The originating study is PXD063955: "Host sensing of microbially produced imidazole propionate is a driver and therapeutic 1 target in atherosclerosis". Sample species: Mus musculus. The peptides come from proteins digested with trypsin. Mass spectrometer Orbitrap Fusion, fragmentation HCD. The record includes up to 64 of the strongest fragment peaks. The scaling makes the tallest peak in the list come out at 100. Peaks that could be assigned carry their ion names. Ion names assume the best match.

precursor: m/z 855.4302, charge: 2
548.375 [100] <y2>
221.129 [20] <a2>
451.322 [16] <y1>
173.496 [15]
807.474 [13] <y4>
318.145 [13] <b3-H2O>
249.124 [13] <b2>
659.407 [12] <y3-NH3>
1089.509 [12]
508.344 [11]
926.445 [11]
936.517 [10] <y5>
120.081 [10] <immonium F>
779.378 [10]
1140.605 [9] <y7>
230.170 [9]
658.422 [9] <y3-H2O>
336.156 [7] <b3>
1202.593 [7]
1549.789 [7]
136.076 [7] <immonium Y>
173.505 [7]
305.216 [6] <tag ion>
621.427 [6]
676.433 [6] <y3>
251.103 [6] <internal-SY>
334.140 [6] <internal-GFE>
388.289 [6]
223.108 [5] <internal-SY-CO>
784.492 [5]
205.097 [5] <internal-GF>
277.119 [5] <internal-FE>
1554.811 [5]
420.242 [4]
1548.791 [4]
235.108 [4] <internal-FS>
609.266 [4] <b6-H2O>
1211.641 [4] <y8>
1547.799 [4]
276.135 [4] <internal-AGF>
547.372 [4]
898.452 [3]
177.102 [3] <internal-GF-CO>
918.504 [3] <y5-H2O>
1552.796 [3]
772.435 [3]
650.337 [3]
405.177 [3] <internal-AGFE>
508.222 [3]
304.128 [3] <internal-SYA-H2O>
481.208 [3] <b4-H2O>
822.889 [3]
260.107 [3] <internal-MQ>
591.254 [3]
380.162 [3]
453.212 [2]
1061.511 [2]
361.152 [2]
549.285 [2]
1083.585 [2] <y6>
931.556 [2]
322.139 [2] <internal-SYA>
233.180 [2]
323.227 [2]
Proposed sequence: TFSYAGFEMQPK[TMTpro] (high, 99%)
PTMs: a TMTpro tag on K12
Chemical formula: C73[13C]7H117N15[15N]2O22S
Calculated mass: 1708.8455 Da
Mass error: +0.2 ppm
Backbone bonds with an ion: 10 of 11
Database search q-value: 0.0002
Species: Mus musculus